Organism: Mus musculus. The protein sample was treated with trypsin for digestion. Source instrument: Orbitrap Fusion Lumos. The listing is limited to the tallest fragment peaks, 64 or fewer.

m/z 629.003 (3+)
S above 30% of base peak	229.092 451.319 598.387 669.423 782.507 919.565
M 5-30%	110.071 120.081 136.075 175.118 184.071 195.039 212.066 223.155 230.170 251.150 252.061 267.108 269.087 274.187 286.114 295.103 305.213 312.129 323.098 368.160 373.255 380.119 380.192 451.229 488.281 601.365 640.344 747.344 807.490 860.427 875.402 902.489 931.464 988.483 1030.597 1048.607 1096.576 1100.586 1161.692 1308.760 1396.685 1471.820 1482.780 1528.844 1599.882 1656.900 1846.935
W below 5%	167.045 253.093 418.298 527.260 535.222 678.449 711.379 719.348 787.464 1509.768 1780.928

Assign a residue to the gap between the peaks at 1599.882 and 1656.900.
Peak-to-peak difference 57.018; matches glycine (G), residue mass 57.021.

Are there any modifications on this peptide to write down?
Yes. On the peptide: a TMTpro tag on K14.

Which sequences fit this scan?
NNGAGYFLEHLAFK(tmtpro)
Confidence in the match: almost certain, 99%

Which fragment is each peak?
ion	m/z
immonium H	110.071
immonium F	120.081
immonium Y	136.075
b_2-NH3	212.066
int(HL-CO)	223.155
b_2	229.092
int(HL)	251.150
int(EH)	267.108
b_3-NH3	269.087
b_3	286.114
cleaved tag	305.213
int(GYF)	368.160
int(LEH)	380.192
int(EHLA)	451.229
y_1	451.319
int(FLEH)	527.260
y_2	598.387
y_3	669.423
y_4	782.507
y_5	919.565
y_6-H2O	1030.597
y_6	1048.607
y_7	1161.692
y_8	1308.760
y_9	1471.820
y_10	1528.844
y_11	1599.882
y_12	1656.900

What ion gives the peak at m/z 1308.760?
That peak, m/z 1308.760, is y_8: the last 8 residues (FLEHLAFK), charge 1+.

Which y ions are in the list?
y1, y2, y3, y4, y5, y6, y7, y8, y9, y10, y11 and y12.